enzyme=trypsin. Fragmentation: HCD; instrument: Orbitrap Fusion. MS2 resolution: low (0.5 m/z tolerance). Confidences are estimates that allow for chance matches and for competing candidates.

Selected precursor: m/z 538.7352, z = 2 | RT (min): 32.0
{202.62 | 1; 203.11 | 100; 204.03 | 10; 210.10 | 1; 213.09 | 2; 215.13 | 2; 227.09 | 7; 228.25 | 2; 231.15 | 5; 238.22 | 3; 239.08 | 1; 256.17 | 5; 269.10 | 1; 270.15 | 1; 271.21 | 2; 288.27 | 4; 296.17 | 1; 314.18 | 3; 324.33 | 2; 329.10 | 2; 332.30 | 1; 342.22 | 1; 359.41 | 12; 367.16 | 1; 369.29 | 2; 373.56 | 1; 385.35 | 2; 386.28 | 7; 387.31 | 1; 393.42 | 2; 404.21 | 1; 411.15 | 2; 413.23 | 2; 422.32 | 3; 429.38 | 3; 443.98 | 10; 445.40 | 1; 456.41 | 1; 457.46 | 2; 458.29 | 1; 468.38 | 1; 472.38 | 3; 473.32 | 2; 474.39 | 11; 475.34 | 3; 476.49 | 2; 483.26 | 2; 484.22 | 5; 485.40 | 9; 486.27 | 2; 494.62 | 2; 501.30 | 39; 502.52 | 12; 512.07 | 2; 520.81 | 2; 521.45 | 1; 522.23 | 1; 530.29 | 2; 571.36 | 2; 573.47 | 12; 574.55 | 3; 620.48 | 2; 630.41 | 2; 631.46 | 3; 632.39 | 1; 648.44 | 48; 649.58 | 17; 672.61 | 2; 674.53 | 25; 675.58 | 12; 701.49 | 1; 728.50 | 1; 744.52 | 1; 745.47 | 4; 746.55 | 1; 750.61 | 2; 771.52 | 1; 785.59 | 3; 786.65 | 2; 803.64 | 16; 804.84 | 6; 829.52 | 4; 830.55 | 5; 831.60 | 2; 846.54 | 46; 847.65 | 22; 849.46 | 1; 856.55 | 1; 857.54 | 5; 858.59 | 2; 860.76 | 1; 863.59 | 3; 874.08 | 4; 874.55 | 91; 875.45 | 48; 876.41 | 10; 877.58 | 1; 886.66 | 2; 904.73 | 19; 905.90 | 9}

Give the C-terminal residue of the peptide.
That is serine (S).

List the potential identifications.
RNDDFPEPS [99%]

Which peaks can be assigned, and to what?
203.11  y2 +PS
429.38  y4 +PE
271.21  b2 +RN
386.28  b3 +D
501.30  b4 +D
648.44  b5 +F
745.47  b6 +P
874.55  b7 +E
314.18  y3-H2O
484.22  b4-NH3
631.46  b5-NH3
857.54  b7-NH3
387.31  b3 iso1
632.39  b5-NH3 iso1
649.58  b5 iso1
746.55  b6 iso1
858.59  b7-NH3 iso1
875.45  b7 iso1

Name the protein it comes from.
(thale cress) hypothetical protein (AT9943_LOCUS12109, A0A7G2EQP0), residues 124 to 132; number of other genes with the same peptide: 7.

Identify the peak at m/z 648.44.
At m/z 648.44 the ion is b5, which denotes the first 5 residues (RNDDF), charge 1+.

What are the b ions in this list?
b2, b3, b4, b5, b6 and b7.

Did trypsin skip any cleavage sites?
Missed sites: 1, after R1.